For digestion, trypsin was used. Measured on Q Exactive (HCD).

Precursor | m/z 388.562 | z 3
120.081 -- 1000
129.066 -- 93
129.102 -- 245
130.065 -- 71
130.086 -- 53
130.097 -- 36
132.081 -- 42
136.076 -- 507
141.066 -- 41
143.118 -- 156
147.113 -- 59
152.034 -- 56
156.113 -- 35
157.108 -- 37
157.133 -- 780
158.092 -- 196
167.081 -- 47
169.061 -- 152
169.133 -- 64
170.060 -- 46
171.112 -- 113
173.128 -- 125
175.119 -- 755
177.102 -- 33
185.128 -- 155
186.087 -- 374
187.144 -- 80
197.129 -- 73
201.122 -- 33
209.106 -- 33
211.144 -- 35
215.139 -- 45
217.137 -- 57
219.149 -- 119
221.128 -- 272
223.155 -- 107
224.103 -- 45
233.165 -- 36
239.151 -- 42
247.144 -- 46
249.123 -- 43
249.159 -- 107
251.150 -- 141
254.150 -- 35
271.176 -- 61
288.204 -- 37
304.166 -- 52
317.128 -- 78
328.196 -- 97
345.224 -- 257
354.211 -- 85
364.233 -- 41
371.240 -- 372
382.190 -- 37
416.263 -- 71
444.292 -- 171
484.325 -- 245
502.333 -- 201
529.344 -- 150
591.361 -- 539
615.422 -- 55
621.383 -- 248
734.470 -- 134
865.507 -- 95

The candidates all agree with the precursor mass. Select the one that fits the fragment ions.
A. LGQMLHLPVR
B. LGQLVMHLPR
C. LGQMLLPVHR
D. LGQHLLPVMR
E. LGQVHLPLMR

The peptide is LGQMLHLPVR (A). Matched b and y fragment ions: 7 for A, 3 for B, 5 for C, 3 for D and 3 for E.

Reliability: 99%
Ions assigned: 143.118: a2; 157.108: y1-H2O; 158.092: y1-NH3; 171.112: b2; 175.119: y1; 271.176: a3; 317.128: GQM internal; 354.211: y3-NH3; 364.233: LHL internal; 371.240: y3; 382.190: MLH internal; 484.325: y4; 621.383: y5; 734.470: y6; 865.507: y7